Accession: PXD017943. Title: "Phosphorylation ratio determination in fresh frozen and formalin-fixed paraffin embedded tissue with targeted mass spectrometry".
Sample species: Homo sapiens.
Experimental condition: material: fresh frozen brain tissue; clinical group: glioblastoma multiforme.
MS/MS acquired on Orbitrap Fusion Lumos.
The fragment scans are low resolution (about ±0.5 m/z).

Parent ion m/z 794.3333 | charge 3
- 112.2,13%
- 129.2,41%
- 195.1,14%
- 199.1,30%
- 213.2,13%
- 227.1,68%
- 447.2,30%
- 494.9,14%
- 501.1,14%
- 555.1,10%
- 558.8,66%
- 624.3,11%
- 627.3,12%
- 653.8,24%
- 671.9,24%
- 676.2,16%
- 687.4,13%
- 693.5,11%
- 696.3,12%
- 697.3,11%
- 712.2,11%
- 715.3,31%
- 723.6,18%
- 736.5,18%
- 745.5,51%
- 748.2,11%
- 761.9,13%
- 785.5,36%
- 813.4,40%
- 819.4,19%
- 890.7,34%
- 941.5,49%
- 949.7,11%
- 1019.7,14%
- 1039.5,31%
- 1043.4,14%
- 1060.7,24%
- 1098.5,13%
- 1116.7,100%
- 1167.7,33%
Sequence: KS(+79.97)C(+57.02)VEEPEPEPEAAEGDGDKK (near certain)
Modifications: phosphorylation on S2 and carbamidomethylation on C3
Molecular formula: C94H150N25O43PS
Error: +0.1 ppm
Matched intensity: 58%
From protein: Hepatoma-derived growth factor (HDGF, P51858)
Position in protein: 106-126
Organism: Homo sapiens
Measured neutral mass: 2379.978 Da
Order not shown by the fragments: K1-S2, C3-V4, P9-E10, E15-D17, G18-K21
Assigned peaks: 1116.7 -> y11, 558.8 -> y11++, 941.5 -> b8-H3PO4, 129.2 -> y1-H2O, 813.4 -> b6, 890.7 -> y9, 1167.7 -> b10-H3PO4, 1039.5 -> b8, 715.3 -> b6-H3PO4, 447.2 -> y4, 671.9 -> y13++, 819.4 -> y8, 736.5 -> y14++, 1043.4 -> y19++, 1019.7 -> y10, 761.9 -> precursor-H3PO4+++, 696.3 -> y19+++, 748.2 -> y7, 555.1 -> b4